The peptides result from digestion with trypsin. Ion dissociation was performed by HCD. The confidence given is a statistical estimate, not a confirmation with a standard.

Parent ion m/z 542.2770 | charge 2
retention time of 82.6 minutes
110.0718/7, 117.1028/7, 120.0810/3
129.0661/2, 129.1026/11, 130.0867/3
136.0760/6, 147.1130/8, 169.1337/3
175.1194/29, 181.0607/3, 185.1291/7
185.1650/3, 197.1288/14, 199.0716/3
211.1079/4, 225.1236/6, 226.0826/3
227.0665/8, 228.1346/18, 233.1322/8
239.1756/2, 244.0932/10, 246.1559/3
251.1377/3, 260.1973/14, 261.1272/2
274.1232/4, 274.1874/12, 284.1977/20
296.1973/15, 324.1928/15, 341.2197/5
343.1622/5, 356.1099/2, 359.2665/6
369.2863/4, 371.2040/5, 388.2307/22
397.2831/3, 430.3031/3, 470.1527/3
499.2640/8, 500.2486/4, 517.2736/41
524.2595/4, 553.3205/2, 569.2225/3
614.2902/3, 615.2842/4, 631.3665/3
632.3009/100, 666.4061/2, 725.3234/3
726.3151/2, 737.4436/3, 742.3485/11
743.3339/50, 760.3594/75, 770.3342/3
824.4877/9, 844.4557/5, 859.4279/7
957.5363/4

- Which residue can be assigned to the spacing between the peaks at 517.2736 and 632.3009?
  The peaks are 115.0273 apart, matching aspartate (D) with residue mass 115.0269.

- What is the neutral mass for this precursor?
  The neutral mass is 1082.539 Da, from (m/z − 1.00728) × 2.

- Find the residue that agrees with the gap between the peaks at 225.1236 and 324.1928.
  The spacing comes out at 99.0692. That corresponds to valine (V), residue mass 99.0684.

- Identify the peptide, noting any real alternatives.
  [Gln->pyro-Glu]-QLVQDENVR (0.99)

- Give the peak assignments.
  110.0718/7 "?", 117.1028/7 "?", 120.0810/3 "?"
129.0661/2 "?", 129.1026/11 "?", 130.0867/3 "?"
136.0760/6 "?", 147.1130/8 "?", 169.1337/3 "?"
175.1194/29 "y1", 181.0607/3 "?", 185.1291/7 "?"
185.1650/3 "?", 197.1288/14 "a2", 199.0716/3 "?"
211.1079/4 "?", 225.1236/6 "b2", 226.0826/3 "?"
227.0665/8 "?", 228.1346/18 "int. VQ", 233.1322/8 "?"
239.1756/2 "?", 244.0932/10 "int. QD", 246.1559/3 "?"
251.1377/3 "?", 260.1973/14 "?", 261.1272/2 "?"
274.1232/4 "?", 274.1874/12 "y2", 284.1977/20 "?"
296.1973/15 "a3", 324.1928/15 "b3", 341.2197/5 "int. LVQ"
343.1622/5 "int. VQD", 356.1099/2 "?", 359.2665/6 "?"
369.2863/4 "?", 371.2040/5 "y3-NH3", 388.2307/22 "y3"
397.2831/3 "?", 430.3031/3 "?", 470.1527/3 "?"
499.2640/8 "y4-H2O", 500.2486/4 "y4-NH3", 517.2736/41 "y4"
524.2595/4 "?", 553.3205/2 "?", 569.2225/3 "?"
614.2902/3 "y5-H2O", 615.2842/4 "?", 631.3665/3 "?"
632.3009/100 "y5", 666.4061/2 "?", 725.3234/3 "?"
726.3151/2 "?", 737.4436/3 "?", 742.3485/11 "y6-H2O"
743.3339/50 "y6-NH3", 760.3594/75 "y6", 770.3342/3 "?"
824.4877/9 "?", 844.4557/5 "?", 859.4279/7 "y7"
957.5363/4 "?"

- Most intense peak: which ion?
  The peak at m/z 632.3009 comes from y5, that is, the last 5 residues (DENVR), charge 1+.